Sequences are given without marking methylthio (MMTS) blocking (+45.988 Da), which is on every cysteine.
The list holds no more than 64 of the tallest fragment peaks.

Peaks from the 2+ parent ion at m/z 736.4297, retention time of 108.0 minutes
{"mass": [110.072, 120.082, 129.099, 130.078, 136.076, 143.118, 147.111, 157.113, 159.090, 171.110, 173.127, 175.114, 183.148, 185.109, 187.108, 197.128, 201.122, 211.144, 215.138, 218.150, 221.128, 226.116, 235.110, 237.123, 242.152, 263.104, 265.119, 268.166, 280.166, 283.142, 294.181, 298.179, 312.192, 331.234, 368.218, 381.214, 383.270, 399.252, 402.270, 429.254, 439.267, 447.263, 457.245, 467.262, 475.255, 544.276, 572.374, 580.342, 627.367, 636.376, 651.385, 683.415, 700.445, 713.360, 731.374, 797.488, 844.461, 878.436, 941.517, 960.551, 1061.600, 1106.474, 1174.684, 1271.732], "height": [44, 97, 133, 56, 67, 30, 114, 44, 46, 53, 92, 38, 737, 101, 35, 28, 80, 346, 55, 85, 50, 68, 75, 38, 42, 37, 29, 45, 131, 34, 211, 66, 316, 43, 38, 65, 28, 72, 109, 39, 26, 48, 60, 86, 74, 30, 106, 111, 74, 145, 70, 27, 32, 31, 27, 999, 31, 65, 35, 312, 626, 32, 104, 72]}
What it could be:
* LSPITYPQGLALAK (0.99)
Formula: C69H114N16O19
Monoisotopic mass: 1470.8446 Da
Mass error: +0.2 ppm
Order taken from the database: L1-S2, G9-L10
Fragment assignments:
imm Y 136.076
y1 147.111
a2 173.127
int PI-CO 183.148
int IT-H2O 197.128
b2 201.122
int PI 211.144
int IT 215.138
y2 218.150
int PQ 226.116
int TY-CO 237.123
int GLA 242.152
int TY 265.119
b3-H2O 280.166
int PQG 283.142
int PIT-H2O 294.181
b3 298.179
int PIT 312.192
y3 331.234
y8++ 399.252
y4 402.270
int PQGLA 467.262
int PITY 475.255
y6 572.374
int PQGLAL 580.342
y12-H2O++ 627.367
y12++ 636.376
y7-NH3 683.415
y7 700.445
y8 797.488
y9 960.551
y10 1061.600
y11 1174.684
y12 1271.732

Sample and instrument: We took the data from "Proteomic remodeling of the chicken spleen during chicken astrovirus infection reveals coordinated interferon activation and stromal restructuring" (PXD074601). Species of origin: Gallus gallus. Proteins were proteolysed with trypsin. MS/MS acquired on Q Exactive.